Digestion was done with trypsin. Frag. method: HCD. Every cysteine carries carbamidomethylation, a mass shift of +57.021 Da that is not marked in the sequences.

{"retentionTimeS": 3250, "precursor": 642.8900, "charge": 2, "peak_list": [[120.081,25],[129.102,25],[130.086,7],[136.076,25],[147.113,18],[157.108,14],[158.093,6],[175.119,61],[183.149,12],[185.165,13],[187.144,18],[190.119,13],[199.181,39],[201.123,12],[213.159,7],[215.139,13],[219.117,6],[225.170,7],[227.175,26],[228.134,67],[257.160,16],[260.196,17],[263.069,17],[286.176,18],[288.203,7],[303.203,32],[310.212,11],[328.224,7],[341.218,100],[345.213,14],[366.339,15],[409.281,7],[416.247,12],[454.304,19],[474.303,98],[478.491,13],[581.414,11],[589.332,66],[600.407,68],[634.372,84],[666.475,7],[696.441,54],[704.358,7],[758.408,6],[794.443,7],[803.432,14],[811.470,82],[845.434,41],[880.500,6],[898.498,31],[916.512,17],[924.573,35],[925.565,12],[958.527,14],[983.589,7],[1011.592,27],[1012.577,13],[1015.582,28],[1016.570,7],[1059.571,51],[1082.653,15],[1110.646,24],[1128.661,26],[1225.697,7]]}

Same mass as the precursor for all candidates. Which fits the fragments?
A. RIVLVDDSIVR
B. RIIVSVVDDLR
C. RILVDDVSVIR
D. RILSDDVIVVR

A, peptide RIVLVDDSIVR. b and y ions matched: 14 for A, 6 for B, 9 for C and 5 for D.

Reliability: 0.99
Fragment ions: 175.119 y1+; 474.303 y4+; 589.332 y5+; 704.358 y6+; 803.432 y7+; 916.512 y8+; 1015.582 y9+; 1128.661 y10+; 581.414 b5+; 696.441 b6+; 811.470 b7+; 898.498 b8+; 1011.592 b9+; 1110.646 b10+; 157.108 y1-H2O+; 158.093 y1-NH3+; 257.160 y2-NH3+; 794.443 b7-NH3+; 880.500 b8-H2O+; 983.589 a9+; 1082.653 a10+; 634.372 p-NH3++; 185.165 internal IV-CO; 201.123 internal SI; 213.159 internal IV
Probably co-isolated: LITLSVQDAPTK (2+, m/z 643.37): 147.113 y1+; 227.175 b2+; 328.224 b3+; 345.213 y3+; 416.247 y4+; 758.408 y7+; 845.434 y8+; 958.527 y9+; 1059.571 y10+